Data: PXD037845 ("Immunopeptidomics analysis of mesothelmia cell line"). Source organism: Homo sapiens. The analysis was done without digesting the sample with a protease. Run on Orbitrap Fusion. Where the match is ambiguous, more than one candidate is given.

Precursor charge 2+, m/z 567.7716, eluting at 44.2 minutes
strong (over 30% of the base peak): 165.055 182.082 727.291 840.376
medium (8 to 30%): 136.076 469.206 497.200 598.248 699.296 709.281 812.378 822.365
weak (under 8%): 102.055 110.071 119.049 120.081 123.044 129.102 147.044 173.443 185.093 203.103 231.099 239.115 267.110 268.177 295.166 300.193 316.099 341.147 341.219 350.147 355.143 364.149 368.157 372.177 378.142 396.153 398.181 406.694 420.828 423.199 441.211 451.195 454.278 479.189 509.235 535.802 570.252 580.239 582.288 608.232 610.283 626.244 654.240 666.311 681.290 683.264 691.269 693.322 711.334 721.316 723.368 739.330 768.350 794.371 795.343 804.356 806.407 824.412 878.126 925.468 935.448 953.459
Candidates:
  TETHEELLY	80%
  TEHTEELLY	15%
Neutral mass: 1133.529 Da
Peak annotations under the best match:
m/z 102.055: Imm-E
m/z 110.071: Imm-H
m/z 136.076: Imm-Y
m/z 182.082: y1+
m/z 203.103: a2+
m/z 231.099: b2+
m/z 239.115: internal-TH
m/z 267.110: internal-HE
m/z 295.166: y2+
m/z 350.147: internal-ETH-H2O
m/z 355.143: b6-H2O++
m/z 364.149: b6++
m/z 368.157: internal-ETH
m/z 372.177: internal-EEL
m/z 378.142: internal-HEE-H2O
m/z 396.153: internal-HEE
m/z 441.211: a4+
m/z 451.195: b4-H2O+
m/z 469.206: b4+
m/z 497.200: internal-ETHE
m/z 509.235: internal-HEEL
m/z 570.252: a5+
m/z 580.239: b5-H2O+
m/z 598.248: b5+
m/z 699.296: a6+
m/z 709.281: b6-H2O+
m/z 727.291: b6+
m/z 812.378: a7+
m/z 822.365: b7-H2O+
m/z 840.376: b7+
m/z 925.468: a8+
m/z 935.448: b8-H2O+
m/z 953.459: b8+